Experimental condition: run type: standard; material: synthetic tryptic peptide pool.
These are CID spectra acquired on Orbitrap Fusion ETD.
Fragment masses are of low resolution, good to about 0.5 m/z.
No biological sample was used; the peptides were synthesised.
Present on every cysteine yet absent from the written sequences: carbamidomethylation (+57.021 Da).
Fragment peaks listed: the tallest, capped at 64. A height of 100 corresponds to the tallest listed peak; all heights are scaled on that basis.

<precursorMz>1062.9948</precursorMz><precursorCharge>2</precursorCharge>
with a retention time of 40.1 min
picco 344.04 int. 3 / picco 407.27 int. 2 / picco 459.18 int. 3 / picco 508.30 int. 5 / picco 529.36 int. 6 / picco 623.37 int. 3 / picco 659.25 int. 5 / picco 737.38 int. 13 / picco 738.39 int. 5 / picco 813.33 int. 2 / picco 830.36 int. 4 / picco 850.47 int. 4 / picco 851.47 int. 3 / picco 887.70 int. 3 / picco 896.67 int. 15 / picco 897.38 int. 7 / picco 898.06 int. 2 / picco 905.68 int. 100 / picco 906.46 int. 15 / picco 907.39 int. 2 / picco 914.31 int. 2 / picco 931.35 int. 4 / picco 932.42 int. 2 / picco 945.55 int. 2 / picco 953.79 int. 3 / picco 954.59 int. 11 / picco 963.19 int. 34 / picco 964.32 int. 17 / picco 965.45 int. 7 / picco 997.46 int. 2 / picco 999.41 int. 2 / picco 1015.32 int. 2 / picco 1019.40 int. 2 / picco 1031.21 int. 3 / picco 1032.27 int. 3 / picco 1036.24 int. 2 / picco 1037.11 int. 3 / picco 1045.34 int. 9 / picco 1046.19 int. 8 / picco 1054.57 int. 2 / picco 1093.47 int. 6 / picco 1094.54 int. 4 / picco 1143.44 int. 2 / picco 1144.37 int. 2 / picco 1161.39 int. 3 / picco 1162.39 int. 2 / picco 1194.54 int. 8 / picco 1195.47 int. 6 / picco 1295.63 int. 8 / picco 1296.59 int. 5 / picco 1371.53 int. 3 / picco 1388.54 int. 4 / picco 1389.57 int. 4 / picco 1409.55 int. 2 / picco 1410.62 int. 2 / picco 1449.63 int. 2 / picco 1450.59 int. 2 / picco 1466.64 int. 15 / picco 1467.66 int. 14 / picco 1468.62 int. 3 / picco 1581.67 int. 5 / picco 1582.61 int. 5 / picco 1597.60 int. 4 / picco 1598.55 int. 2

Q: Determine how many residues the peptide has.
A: 19 residues.

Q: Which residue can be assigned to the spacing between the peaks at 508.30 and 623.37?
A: A gap of 115.07 fits aspartate (D), residue mass 115.03.

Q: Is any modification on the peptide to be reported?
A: No modifications to list.

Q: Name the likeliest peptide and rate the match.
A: SIDPMDGNTTENINDTFIK
Match confidence: near certain
Competing matches: -

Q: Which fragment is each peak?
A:
* 407.27 = y3
* 508.30 = y4
* 623.37 = y5
* 659.25 = b6
* 737.38 = y6
* 738.39 = y6 13C
* 813.33 = b8-NH3
* 830.36 = b8
* 850.47 = y7
* 905.68 = y16²⁺
* 914.31 = b9-NH3
* 931.35 = b9
* 932.42 = b9 13C
* 963.19 = y17²⁺
* 1015.32 = b10-NH3
* 1032.27 = b10
* 1093.47 = y9
* 1094.54 = y9 13C
* 1143.44 = b11-H2O
* 1144.37 = b11-NH3
* 1161.39 = b11
* 1162.39 = b11 13C
* 1194.54 = y10
* 1195.47 = y10 13C
* 1295.63 = y11
* 1296.59 = y11 13C
* 1371.53 = b13-NH3
* 1388.54 = b13
* 1389.57 = b13 13C
* 1409.55 = y12
* 1410.62 = y12 13C
* 1449.63 = y13-NH3
* 1450.59 = y13-NH3 13C
* 1466.64 = y13
* 1467.66 = y13 13C
* 1581.67 = y14
* 1582.61 = y14 13C